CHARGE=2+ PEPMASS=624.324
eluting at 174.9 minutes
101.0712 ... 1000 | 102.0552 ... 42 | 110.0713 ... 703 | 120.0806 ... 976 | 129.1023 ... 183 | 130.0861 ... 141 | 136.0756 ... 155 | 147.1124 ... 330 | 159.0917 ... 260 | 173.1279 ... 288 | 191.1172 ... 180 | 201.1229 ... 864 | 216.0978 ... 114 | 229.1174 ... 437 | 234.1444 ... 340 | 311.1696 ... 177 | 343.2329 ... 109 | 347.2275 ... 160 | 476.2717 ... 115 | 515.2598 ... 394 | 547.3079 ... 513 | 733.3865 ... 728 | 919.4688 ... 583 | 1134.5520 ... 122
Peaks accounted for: imm. Q at 101.0712, imm. E at 102.0552, y1-18 at 129.1023, y1-17 at 130.0861, y1 at 147.1124, imm. W at 159.0917, a2 at 173.1279, b2 at 201.1229, int. SQ at 216.0978, y2 at 234.1444, b3-18 at 311.1696, y3 at 347.2275, y4 at 476.2717, b4 at 515.2598, y5 at 547.3079, y6 at 733.3865, y7 at 919.4688, y9 at 1134.5520
Assignment: LSQWWAEISK
ID confidence: confident
Competing matches: none
Mods: none; Calculated mass: 1246.6346 Da; Explained intensity: 71%; Backbone bonds with an ion: 9 of 9; Protein match: Uroporphyrin-III C-methyltransferase (PP_0188, Q88RE3); Measured neutral mass: 1246.633 Da

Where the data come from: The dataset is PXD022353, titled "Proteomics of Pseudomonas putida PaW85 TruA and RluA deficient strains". The biological material was derived from Pseudomonas putida KT2440. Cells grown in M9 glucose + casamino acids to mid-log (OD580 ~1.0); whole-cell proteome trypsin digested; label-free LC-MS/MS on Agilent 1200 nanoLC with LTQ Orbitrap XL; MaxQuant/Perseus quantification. Conditions of this sample: strain: PaW85 (KT2440 isogenic); material: whole cells; genotype: wild type; medium: M9 glucose + casamino acids; time: mid-log phase. Proteolytic enzyme: trypsin. The instrument used was LTQ Orbitrap XL.